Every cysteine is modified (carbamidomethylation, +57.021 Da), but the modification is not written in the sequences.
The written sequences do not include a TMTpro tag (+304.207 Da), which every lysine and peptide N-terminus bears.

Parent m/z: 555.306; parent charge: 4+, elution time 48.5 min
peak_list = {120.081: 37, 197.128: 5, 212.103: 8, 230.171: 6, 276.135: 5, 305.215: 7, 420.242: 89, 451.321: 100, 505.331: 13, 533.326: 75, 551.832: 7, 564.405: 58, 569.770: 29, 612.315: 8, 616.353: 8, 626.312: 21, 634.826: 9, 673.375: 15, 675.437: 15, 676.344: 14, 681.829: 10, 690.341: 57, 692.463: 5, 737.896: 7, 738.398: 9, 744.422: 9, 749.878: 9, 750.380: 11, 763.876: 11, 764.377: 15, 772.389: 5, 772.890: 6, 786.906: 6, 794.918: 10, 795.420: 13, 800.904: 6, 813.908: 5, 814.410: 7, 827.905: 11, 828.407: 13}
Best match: DIPNENELQFQIK plus a sodium ion in place of a proton (+21.982 Da), site not determined (90%)
Organism: Mus musculus
Fragment matches:
451.32 y(1)
564.41 y(2)
692.46 y(3)
616.35 y(7) 2+
673.38 y(8) 2+
737.90 y(9) 2+
794.92 y(10) 2+
420.24 b(1)
533.33 b(2)
744.42 b(4)
675.44 y(3)-NH3
505.33 a(2)
212.10 int PN
276.14 int QF
120.08 imm. F
305.22 intact tag
738.40 y(9) 2+ isotope
795.42 y(10) 2+ isotope

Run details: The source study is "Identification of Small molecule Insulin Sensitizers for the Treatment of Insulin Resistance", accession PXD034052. Sampled organism(s): Mus musculus. Experimental condition: multiplex: pooled TMTpro-16plex channels of mixed experimental conditions. Digestion of the proteins employed trypsin. The peptide ions were fragmented by HCD; the mass spectrometer was Orbitrap Eclipse.